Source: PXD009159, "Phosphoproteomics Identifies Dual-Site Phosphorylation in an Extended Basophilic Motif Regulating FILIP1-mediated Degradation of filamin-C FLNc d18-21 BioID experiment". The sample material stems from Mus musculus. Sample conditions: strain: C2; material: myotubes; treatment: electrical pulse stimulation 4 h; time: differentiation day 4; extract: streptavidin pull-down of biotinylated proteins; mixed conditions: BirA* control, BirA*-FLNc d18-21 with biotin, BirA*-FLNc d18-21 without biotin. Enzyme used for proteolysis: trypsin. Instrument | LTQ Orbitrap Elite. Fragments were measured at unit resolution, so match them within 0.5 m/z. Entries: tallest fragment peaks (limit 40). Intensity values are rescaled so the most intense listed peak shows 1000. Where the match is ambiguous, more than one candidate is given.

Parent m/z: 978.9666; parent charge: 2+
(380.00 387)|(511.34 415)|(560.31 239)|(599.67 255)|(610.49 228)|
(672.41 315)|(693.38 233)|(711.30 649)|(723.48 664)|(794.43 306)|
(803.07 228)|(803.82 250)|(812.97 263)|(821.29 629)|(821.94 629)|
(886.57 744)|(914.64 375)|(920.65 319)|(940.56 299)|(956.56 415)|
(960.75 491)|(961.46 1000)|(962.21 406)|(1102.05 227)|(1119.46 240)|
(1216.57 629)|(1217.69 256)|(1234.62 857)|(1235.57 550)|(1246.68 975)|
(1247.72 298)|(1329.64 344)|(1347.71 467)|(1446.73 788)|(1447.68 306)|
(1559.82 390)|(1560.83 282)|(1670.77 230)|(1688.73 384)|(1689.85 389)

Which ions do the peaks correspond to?
511.34 y(4)+; 610.49 y(5)+ +V; 723.48 y(6)+ +L; 1246.68 y(11)+; 914.64 y(16)++; 711.30 b(6)+; 956.56 b(9)+ +SGT; 1119.46 b(10)+ +Y; 560.31 b(10)++; 1234.62 b(11)+ +D; 1347.71 b(12)+ +L; 1446.73 b(13)+ +V; 1559.82 b(14)+ +L; 1688.73 b(15)+ +E; 693.38 b(6)-H2O+; 1216.57 b(11)-H2O+; 1329.64 b(12)-H2O+; 1670.77 b(15)-H2O+; 1217.69 b(11)-H2O+ 13C; 1235.57 b(11)+ 13C; 1247.72 y(11)+ 13C; 1447.68 b(13)+ 13C; 1560.83 b(14)+ 13C; 1689.85 b(15)+ 13C

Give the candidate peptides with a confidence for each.
EADR[+10.0083]NDSGTYDLVLENK[+8.0142] - secure, 99%